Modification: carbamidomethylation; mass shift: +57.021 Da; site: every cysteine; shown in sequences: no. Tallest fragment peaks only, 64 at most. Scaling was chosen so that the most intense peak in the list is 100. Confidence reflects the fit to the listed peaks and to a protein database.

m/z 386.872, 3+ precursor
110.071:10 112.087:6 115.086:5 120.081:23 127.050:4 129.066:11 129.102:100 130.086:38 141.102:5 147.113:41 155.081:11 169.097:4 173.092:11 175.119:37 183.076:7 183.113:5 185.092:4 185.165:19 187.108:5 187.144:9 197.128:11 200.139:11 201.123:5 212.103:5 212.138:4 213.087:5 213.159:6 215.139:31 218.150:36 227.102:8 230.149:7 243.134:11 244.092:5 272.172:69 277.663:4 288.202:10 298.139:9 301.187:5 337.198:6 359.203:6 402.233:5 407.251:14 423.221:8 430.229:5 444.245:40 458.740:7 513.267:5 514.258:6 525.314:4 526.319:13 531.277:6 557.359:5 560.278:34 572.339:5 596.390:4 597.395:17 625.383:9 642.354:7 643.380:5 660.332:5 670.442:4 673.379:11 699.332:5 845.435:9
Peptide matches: {"LEAGDTKPEAK": 0.99}
PTMs: none; Explained intensity: 44%; Bonds covered: 7 of 10; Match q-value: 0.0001; Organism: Bos taurus
Labelled peaks:
110.071 10 unknown
112.087 6 unknown
115.086 5 unknown
120.081 23 unknown
127.050 4 unknown
129.066 11 unknown
129.102 100 y1-H2O+
130.086 38 y1-NH3+
141.102 5 unknown
147.113 41 y1+
155.081 11 unknown
169.097 4 unknown
173.092 11 unknown
175.119 37 unknown
183.076 7 unknown
183.113 5 unknown
185.092 4 unknown
185.165 19 unknown
187.108 5 unknown
187.144 9 unknown
197.128 11 unknown
200.139 11 y2-H2O+
201.123 5 y2-NH3+
212.103 5 unknown
212.138 4 unknown
213.087 5 unknown
213.159 6 unknown
215.139 31 a2+
218.150 36 y2+
227.102 8 unknown
230.149 7 unknown
243.134 11 b2+
244.092 5 int. AGD
272.172 69 unknown
277.663 4 unknown
288.202 10 unknown
298.139 9 int. PEA
301.187 5 unknown
337.198 6 y6++
359.203 6 unknown
402.233 5 unknown
407.251 14 unknown
423.221 8 y8++
430.229 5 unknown
444.245 40 y4+
458.740 7 y9++
513.267 5 unknown
514.258 6 y10-H2O++
525.314 4 unknown
526.319 13 unknown
531.277 6 unknown
557.359 5 unknown
560.278 34 unknown
572.339 5 y5+
596.390 4 unknown
597.395 17 unknown
625.383 9 unknown
642.354 7 unknown
643.380 5 unknown
660.332 5 unknown
670.442 4 unknown
673.379 11 unknown
699.332 5 unknown
845.435 9 y8+

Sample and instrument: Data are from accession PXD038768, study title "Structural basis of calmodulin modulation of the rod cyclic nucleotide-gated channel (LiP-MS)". Source species: Bos taurus. The protease used was trypsin. Fragmentation was carried out by HCD, with Orbitrap Exploris 480 as the instrument.